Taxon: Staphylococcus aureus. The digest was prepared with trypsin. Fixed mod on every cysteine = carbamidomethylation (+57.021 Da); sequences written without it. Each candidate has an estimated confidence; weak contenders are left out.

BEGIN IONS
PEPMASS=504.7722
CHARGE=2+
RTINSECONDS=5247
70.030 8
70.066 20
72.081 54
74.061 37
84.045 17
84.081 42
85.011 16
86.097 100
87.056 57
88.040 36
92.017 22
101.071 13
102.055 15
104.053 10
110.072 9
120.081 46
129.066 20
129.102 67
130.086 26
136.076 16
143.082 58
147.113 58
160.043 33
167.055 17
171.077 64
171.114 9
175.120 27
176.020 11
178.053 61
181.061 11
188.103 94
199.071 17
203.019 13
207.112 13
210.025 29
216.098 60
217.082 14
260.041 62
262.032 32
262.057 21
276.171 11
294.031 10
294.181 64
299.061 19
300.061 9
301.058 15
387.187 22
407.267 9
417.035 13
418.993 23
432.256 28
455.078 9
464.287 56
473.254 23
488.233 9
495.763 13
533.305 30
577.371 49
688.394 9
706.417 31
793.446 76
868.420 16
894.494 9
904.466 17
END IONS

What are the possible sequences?
NTSEIGLFK
Estimated probability: 99%

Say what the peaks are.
{"74.061": "immonium T", "84.045": "immonium E-H2O", "84.081": "immonium K-NH3", "86.097": "immonium L/I", "87.056": "a1", "102.055": "immonium E", "120.081": "immonium F", "129.102": "y1-H2O", "130.086": "y1-NH3", "147.113": "y1", "171.114": "internal IG", "188.103": "a2", "199.071": "b2-NH3", "216.098": "b2", "217.082": "internal SE", "276.171": "y2-H2O", "294.181": "y2", "387.187": "internal SEIG", "407.267": "y3", "464.287": "y4", "495.763": "prec-H2O++", "577.371": "y5", "706.417": "y6", "793.446": "y7", "894.494": "y8"}

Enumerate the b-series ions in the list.
b2.

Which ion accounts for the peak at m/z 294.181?
The identity of the m/z 294.181 peak is y2: the last 2 residues (FK), charge 1+.

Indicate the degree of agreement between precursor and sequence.
The error is +1.1 ppm relative to the theoretical m/z of 504.7717.

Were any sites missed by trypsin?
No site was missed.